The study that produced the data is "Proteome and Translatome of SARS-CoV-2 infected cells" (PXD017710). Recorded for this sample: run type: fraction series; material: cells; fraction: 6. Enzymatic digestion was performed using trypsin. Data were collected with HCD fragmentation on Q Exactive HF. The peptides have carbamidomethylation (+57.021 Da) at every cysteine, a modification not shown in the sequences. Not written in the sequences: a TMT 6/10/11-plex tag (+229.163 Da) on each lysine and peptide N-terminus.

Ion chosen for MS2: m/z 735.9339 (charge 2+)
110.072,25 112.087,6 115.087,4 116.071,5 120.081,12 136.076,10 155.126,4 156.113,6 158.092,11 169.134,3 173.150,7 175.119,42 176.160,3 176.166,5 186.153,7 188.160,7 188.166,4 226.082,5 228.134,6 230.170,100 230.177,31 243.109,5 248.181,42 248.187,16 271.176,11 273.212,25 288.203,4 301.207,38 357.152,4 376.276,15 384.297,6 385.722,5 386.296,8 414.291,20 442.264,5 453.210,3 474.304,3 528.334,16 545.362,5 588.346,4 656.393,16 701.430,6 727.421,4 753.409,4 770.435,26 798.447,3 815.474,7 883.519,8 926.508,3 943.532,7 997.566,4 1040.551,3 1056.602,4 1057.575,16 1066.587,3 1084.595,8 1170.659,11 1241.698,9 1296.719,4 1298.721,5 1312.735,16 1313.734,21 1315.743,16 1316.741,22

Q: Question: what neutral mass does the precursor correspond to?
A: M = (m/z − 1.00728) × 2 = 1469.853 Da.

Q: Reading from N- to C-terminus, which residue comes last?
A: It is arginine (R).

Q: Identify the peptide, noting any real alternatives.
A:
1. AINQNLNSVLR (99%)

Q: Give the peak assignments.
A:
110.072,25 [unassigned] 112.087,6 [R-NH3 immonium] 115.087,4 [unassigned] 116.071,5 [unassigned] 120.081,12 [unassigned] 136.076,10 [unassigned] 155.126,4 [unassigned] 156.113,6 [unassigned] 158.092,11 [y1-NH3] 169.134,3 [unassigned] 173.150,7 [unassigned] 175.119,42 [y1] 176.160,3 [unassigned] 176.166,5 [unassigned] 186.153,7 [unassigned] 188.160,7 [unassigned] 188.166,4 [unassigned] 226.082,5 [unassigned] 228.134,6 [internal-IN] 230.170,100 [tag ion] 230.177,31 [unassigned] 243.109,5 [internal-NQ] 248.181,42 [unassigned] 248.187,16 [unassigned] 271.176,11 [y2-NH3] 273.212,25 [a1] 288.203,4 [y2] 301.207,38 [b1] 357.152,4 [internal-NQN] 376.276,15 [unassigned] 384.297,6 [unassigned] 385.722,5 [unassigned] 386.296,8 [a2] 414.291,20 [b2] 442.264,5 [unassigned] 453.210,3 [unassigned] 474.304,3 [y4] 528.334,16 [b3] 545.362,5 [unassigned] 588.346,4 [y5] 656.393,16 [b4] 701.430,6 [y6] 727.421,4 [prec-NH3^2] 753.409,4 [b5-NH3] 770.435,26 [b5] 798.447,3 [y7-NH3] 815.474,7 [y7] 883.519,8 [b6] 926.508,3 [y8-NH3] 943.532,7 [y8] 997.566,4 [b7] 1040.551,3 [y9-NH3] 1056.602,4 [a8] 1057.575,16 [y9] 1066.587,3 [b8-H2O] 1084.595,8 [b8] 1170.659,11 [y10] 1241.698,9 [unassigned] 1296.719,4 [unassigned] 1298.721,5 [unassigned] 1312.735,16 [unassigned] 1313.734,21 [unassigned] 1315.743,16 [unassigned] 1316.741,22 [unassigned]

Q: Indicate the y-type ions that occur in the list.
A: y1, y2, y4, y5, y6, y7, y8, y9 and y10.

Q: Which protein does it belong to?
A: Kinase D-interacting substrate of 220 kDa (KIDINS220, Q9ULH0), residues 814 to 824.

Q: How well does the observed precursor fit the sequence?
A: Compared with the calculated m/z (735.9331), the error amounts to +1.0 ppm.